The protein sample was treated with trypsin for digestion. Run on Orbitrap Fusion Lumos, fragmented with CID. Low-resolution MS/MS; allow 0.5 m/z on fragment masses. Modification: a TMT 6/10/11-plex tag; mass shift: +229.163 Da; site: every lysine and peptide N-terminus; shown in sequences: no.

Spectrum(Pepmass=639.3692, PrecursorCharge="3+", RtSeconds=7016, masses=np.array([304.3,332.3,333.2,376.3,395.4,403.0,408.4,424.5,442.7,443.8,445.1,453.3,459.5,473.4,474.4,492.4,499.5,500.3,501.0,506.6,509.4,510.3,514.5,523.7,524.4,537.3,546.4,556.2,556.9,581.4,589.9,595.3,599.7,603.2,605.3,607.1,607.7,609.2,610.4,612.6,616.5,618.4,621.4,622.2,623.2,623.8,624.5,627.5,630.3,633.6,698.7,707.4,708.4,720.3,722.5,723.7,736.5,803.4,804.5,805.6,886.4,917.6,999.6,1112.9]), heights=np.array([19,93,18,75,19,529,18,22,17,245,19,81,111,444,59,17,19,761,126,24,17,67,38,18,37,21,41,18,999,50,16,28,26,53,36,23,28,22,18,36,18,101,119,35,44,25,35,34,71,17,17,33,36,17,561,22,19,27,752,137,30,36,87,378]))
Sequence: GGDVEQALLPAYPK
Chance of being right: 0.99
Modifications: only the fixed ones; Intensity explained: 77%; Bonds covered: 6 of 13; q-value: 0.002
Fragment ions: y1 376.3; y5 2+ 403.0; b7 2+ 443.8; y6 2+ or b3 459.5; y2 473.4; y2 M+1 474.4; b8 2+ 500.3; b9 2+ 556.9; b10 2+ 605.3; y3-H2O 618.4; y4 707.4; b12 2+ 722.5; y5 804.5; y5 M+1 805.6; b7 886.4; y6 917.6; b8 999.6; b9 1112.9